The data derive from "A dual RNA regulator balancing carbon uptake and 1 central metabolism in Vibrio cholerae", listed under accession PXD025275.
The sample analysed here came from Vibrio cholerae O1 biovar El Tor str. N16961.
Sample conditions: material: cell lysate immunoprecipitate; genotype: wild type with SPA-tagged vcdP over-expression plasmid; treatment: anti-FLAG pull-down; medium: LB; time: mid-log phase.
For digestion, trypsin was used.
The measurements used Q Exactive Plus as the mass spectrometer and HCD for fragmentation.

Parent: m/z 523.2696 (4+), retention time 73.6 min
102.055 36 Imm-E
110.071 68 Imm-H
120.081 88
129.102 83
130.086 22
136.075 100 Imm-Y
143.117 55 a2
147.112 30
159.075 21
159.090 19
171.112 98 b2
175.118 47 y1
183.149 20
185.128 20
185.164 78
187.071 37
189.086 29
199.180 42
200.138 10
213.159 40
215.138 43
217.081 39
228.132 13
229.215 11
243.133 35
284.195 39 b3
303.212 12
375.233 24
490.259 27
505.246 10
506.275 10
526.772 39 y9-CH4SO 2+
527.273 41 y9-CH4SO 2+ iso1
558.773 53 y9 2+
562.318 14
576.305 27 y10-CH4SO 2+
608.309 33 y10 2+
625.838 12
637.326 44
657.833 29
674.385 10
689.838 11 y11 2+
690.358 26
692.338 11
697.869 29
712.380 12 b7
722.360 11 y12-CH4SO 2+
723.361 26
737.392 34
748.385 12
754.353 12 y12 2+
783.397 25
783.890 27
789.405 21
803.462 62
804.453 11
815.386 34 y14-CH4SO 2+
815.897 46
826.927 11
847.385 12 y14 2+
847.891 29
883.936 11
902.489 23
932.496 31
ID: VALLGEEYVGM[+15.9949]RPTM[+15.9949]HVR (probable)
Molecular formula: C90H148N26O27S2 | Share of listed intensity explained: 36% | Protein match: Na(+)-translocating NADH-quinone reductase subunit A (nqrA, Q9KPS1) | Location: 29-46 | Organism: Vibrio cholerae | Observed mass: 2089.049 Da | Residues whose order the peaks leave open: V1-A2, G5-E6, G10-V17